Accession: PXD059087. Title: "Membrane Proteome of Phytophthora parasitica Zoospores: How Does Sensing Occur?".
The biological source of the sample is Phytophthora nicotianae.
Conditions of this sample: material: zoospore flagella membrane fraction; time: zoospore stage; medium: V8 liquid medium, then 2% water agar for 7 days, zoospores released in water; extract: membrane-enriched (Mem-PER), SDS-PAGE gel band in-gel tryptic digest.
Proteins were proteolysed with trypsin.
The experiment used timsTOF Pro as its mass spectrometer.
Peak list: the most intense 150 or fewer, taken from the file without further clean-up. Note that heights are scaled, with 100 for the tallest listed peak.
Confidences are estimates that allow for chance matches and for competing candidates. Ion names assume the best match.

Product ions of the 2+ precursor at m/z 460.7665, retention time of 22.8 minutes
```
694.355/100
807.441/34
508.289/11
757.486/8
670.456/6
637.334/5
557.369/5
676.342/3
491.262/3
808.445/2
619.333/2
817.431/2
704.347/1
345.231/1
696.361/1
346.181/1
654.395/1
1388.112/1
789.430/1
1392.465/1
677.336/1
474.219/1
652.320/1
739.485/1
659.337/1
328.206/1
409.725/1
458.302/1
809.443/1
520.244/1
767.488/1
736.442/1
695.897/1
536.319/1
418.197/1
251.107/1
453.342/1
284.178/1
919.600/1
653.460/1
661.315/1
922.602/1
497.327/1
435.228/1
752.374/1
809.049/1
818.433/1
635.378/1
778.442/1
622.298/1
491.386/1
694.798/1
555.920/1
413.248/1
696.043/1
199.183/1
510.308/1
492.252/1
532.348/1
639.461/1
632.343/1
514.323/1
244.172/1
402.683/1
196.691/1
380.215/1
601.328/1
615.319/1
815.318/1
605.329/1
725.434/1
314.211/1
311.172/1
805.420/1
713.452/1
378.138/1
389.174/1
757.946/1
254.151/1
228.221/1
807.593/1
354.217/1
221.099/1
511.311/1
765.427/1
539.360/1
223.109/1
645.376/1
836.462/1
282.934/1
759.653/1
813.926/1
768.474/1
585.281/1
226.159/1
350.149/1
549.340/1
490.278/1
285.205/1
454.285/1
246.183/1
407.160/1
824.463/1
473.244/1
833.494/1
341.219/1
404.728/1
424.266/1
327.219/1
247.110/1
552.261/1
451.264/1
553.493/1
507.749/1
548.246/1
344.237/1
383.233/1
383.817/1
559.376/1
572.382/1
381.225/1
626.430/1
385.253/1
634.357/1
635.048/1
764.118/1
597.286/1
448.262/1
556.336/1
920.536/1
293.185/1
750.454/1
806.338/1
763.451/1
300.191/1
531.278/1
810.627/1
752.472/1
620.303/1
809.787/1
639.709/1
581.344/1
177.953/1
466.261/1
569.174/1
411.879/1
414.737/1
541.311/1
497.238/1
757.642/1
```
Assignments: 508.289 y(4)+, 637.334 y(5)+, 694.355 y(6)+, 807.441 y(7)+, 490.278 y(4)-H2O+, 491.262 y(4)-NH3+, 620.303 y(5)-NH3+, 676.342 y(6)-H2O+, 677.336 y(6)-NH3+, 789.430 y(7)-H2O+, 615.319 b(6)-H2O+, 199.183 a(2)+, 407.160 int(GEYG), 808.445 y(7)+ isotope, 809.443 y(7)+ 2nd isotope
Call: LLGEYGLR
Chance of being right: 0.98
Mods: none
Molecular formula: C42H69N11O12
Monoisotopic mass: 919.5127 Da
Bond coverage: 4 of 7
Residues the ladder does not order: Y5-R8